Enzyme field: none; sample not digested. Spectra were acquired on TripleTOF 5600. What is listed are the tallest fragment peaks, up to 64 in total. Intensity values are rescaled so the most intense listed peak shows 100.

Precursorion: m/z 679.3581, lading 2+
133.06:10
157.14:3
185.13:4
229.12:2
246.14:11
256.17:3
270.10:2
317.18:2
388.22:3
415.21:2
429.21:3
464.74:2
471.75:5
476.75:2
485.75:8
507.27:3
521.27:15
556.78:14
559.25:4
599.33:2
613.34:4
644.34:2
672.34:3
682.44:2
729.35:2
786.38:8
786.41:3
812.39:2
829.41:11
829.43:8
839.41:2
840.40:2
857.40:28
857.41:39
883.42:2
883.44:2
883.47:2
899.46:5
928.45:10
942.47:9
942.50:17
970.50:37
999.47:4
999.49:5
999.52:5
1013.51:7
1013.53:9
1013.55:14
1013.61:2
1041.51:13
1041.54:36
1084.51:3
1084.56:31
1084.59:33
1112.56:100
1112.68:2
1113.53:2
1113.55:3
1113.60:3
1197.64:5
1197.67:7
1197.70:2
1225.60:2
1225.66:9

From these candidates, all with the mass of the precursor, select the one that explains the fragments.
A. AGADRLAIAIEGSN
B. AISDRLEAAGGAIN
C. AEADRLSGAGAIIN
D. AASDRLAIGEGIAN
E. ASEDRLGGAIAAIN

E; ASEDRLGGAIAAIN.

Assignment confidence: 0.99
Labelled peaks: y1 133.06; int(AI) 185.13; y2-NH3 229.12; y2 246.14; int(AIA) 256.17; b3-H2O 270.10; y3 317.18; y4 388.22; b9 2+ 429.21; b10-H2O 2+ 476.75; b10 2+ 485.75; b11 2+ 521.27; b12 2+ 556.78; b5 559.25; b13 2+ 613.34; b6 672.34; b7 729.35; b8 786.38; a9 829.41; b9-H2O 839.41; b9-NH3 840.40; b9 857.41; a10 942.50; b10 970.50; b11 1041.54; b12 1112.56; b13 1225.66